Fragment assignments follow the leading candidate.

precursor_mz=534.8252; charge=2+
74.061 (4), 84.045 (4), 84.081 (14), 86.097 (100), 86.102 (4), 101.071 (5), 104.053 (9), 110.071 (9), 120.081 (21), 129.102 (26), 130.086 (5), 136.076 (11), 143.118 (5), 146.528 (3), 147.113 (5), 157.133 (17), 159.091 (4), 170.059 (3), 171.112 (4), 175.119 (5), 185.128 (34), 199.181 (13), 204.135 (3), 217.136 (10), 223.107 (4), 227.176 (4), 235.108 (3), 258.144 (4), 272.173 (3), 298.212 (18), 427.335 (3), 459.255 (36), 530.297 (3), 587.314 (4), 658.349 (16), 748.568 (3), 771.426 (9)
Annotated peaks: y1 (147.113), y2 (204.135), y5 (459.255), y6 (530.297), y7 (587.314), y8 (658.349), y9 (771.426), b2 (185.128), b3 (298.212), y1-H2O (129.102), y1-NH3 (130.086), a2 (157.133), internal LL-CO (199.181), internal LL (227.176), immonium T (74.061), immonium K-NH3 (84.081), immonium L/I (86.097)
Candidate peptides:
1. ALLLAGAPGTGK (very high)
Modified residues: none
Monoisotopic mass: 1067.6339 Da
Observed mass: 1067.636 Da
Stretches of unproven order: A1-L2, P8-T10

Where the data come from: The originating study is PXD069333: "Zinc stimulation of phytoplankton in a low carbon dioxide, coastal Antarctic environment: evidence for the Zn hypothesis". Proteolytic enzyme: trypsin. The measurements were made on Orbitrap Fusion.